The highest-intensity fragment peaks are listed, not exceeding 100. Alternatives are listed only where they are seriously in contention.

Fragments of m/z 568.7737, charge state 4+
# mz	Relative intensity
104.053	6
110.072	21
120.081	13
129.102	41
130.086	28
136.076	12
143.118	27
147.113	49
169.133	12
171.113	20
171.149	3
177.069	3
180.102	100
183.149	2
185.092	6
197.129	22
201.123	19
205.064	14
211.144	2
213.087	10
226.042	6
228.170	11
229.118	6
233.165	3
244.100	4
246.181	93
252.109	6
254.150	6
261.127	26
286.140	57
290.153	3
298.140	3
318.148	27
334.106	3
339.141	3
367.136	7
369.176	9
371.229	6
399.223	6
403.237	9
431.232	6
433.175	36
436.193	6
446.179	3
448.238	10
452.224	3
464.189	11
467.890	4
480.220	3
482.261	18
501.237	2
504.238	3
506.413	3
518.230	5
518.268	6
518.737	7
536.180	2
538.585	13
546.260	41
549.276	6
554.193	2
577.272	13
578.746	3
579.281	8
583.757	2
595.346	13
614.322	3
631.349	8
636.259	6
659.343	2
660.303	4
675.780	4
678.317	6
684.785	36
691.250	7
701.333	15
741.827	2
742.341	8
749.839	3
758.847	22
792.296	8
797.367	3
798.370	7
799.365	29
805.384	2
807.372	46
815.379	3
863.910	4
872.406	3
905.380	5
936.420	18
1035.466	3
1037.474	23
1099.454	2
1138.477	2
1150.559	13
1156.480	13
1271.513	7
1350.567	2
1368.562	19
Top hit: IM[+15.9949]GLDLPDGGHLTHGYMSDVK (99%)
Mods: oxidation on M2 | Elemental formula: C98H154N26O32S2 | Calculated mass: 2271.0664 Da | Precursor mass error: -0.3 ppm | Species: Mus musculus | Measured neutral mass: 2271.066 Da | Stretches of unproven order: I1-M2, G9-H11, S18-D19
Explained peaks:
- imm M, 104.053
- imm H, 110.072
- y1-18, 129.102
- y1-17, 130.086
- imm Y, 136.076
- int GL-28, 143.118
- y1, 147.113
- int GL, 171.113
- int M[+15.9949]G-28, 177.069
- int LP-28, 183.149
- int PD-28, 185.092
- b2-64, 197.129
- int LD-28, 201.123
- int M[+15.9949]G, 205.064
- int LP, 211.144
- int PD, 213.087
- y2-18, 228.170
- int LD, 229.118
- y2, 246.181
- int GGH, 252.109
- b3-64, 254.150
- b2, 261.127
- int GLD, 286.140
- a3, 290.153
- b3, 318.148
- int MSD, 334.106
- int DGGH, 367.136
- int GLDL, 399.223
- a4, 403.237
- b4, 431.232
- int M[+15.9949]GLD, 433.175
- y4, 448.238
- int PDGGH, 464.189
- y13^3, 467.890
- b5-64, 482.261
- a5, 518.268
- y15^3, 538.585
- b5, 546.260
- int PDGGHL, 577.272
- y5, 579.281
- b6-64, 595.346
- a6, 631.349
- b6, 659.343
- y13^2, 701.333
- y6, 742.341
- y14-18^2, 749.839
- y14^2, 758.847
- y15-18^2, 798.370
- y7, 799.365
- y15^2, 807.372
- y16^2, 863.910
- y8, 936.420
- y9, 1037.474
- y10, 1150.559

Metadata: Source organism: Mus musculus. The protease here was trypsin. Fragmentation = HCD.